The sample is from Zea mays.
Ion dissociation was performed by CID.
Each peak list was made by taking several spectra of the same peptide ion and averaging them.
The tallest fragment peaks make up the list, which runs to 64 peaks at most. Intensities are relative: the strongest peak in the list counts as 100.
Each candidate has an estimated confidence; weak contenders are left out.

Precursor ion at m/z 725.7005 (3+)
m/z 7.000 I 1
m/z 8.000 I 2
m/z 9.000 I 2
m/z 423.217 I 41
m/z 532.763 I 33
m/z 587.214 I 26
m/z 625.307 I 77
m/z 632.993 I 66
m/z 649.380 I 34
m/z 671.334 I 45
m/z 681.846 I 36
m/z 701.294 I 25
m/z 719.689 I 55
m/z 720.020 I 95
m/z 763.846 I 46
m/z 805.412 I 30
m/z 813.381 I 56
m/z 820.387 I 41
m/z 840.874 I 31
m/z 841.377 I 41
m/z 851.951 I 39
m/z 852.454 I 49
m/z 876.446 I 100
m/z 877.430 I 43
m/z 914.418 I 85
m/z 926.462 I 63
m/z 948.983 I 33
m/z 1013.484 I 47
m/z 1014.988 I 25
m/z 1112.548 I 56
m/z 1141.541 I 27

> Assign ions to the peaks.
720.020 precursor-NH3³⁺, 625.307 y10²⁺, 632.993 y16³⁺, 926.462 b8, 813.381 b7, 1112.548 y9, 719.689 precursor-H2O³⁺, 852.454 y14²⁺+i, 763.846 b13²⁺, 671.334 y17³⁺, 820.387 b14²⁺, 423.217 y3, 851.951 y14²⁺, 681.846 y11²⁺, 649.380 y5, 948.983 y16²⁺, 587.214 b5, 1014.988 b17²⁺

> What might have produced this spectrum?
YDGHNLIIHGYQDLLFEK (prob. 0.99)